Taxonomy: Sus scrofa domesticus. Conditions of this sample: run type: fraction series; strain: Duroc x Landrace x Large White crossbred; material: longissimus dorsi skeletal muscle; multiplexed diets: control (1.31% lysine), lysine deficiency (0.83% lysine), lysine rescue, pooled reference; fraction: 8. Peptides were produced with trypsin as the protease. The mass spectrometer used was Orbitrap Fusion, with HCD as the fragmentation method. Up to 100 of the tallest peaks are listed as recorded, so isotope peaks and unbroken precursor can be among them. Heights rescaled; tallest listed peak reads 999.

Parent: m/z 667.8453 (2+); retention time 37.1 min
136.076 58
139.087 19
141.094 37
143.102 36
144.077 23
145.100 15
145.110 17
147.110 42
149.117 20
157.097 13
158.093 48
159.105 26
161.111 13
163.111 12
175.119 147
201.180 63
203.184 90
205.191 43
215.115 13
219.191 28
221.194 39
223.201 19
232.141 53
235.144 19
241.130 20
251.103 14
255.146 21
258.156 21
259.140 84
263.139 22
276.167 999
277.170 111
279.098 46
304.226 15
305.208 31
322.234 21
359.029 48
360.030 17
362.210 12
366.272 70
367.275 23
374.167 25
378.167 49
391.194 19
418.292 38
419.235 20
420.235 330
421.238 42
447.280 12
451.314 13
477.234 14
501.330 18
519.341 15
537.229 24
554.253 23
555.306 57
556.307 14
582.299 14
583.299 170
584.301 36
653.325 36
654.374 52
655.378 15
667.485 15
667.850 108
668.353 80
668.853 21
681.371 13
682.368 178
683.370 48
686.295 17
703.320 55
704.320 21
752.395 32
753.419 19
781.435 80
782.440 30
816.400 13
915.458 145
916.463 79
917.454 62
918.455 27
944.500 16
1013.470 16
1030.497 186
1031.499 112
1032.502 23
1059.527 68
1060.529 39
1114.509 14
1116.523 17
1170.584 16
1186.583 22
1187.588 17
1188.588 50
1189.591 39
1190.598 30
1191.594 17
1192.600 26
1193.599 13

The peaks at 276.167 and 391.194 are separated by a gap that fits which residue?
The difference is 115.027, which corresponds to aspartate (D), residue mass 115.027.

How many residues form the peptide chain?
A total of 8 residues.

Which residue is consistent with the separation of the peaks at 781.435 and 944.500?
That is a gap of 163.065, so it matches tyrosine (Y) (residue mass 163.063).

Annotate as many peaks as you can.
175.119: y1 +R
276.167: y2 +T
391.194: y3 +D
554.253: y4 +Y
653.325: y5 +V
752.395: y6 +V
915.458: y7 +Y
420.235: b1 +(+304.21)-D
583.299: b2 +Y
682.368: b3 +V
781.435: b4 +V
944.500: b5 +Y
1059.527: b6 +D
158.093: y1-NH3
258.156: y2-H2O
259.140: y2-NH3
374.167: y3-NH3
537.229: y4-NH3
555.306: a2
654.374: a3
667.850: p++
235.144: int. YV-CO
251.103: int. YD-CO
263.139: int. YV
279.098: int. YD
378.167: int. VYD
477.234: int. VVYD
136.076: immonium Y
277.170: y2 isotope
421.238: b1 isotope
556.307: a2 isotope
584.301: b2 isotope
655.378: a3 isotope
668.353: p++ isotope
668.853: p++ 2nd isotope
683.370: b3 isotope
782.440: b4 isotope
916.463: y7 isotope
1060.529: b6 isotope

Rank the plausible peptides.
(+304.21)-DYVVYDTR, confident

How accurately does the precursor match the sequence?
Taking 667.8483 as the calculated m/z, the error equals -4.5 ppm.

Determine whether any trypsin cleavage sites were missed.
Count: 0.

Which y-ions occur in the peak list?
y1, y2, y3, y4, y5, y6 and y7.